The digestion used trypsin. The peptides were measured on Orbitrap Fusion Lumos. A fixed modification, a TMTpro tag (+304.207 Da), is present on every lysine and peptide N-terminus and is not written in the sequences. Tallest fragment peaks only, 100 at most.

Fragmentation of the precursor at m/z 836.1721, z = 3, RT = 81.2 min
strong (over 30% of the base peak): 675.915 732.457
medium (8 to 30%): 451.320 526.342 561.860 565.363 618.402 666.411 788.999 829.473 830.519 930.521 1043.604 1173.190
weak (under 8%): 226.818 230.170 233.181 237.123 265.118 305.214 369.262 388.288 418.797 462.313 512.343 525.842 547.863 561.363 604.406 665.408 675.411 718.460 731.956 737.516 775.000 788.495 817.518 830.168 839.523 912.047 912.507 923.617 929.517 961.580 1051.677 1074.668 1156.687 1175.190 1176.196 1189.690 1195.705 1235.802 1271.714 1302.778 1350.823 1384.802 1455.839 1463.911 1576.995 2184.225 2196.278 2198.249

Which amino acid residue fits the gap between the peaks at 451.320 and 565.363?
Subtraction gives 114.043, which matches the residue mass of asparagine (N) (114.043).

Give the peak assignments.
451.320 = y1 +K; 565.363 = y2 +N; 666.411 = y3 +T; 829.473 = y4 +Y; 930.521 = y5 +T; 1043.604 = y6 +L; 1156.687 = y7 +I; 1271.714 = y8 +D; 1384.802 = y9 +L; 1455.839 = y10 +A; 737.516 = b1 +K; 369.262 = b1++; 418.797 = b2++ +V; 923.617 = b3 +S; 462.313 = b3++; 1051.677 = b4 +Q; 526.342 = b4++; 561.860 = b5++ +A; 1235.802 = b6 +L; 618.402 = b6++; 1350.823 = b7 +D; 675.915 = b7++; 1463.911 = b8 +I; 732.457 = b8++; 1576.995 = b9 +L; 788.999 = b9++; 839.523 = b10++ +T; 912.507 = y5-H2O; 830.519 = b10-H2O++; 912.047 = b11-H2O++; 830.168 = parent-H2O+++; 237.123 = int(TY-CO); 265.118 = int(TY); 305.214 = whole tag

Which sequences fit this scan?
KVSQALDILTYTNK (99%)

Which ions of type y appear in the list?
y1, y2, y3, y4, y5, y6, y7, y8, y9 and y10.

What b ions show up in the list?
b1, b2, b3, b4, b5, b6, b7, b8, b9 and b10.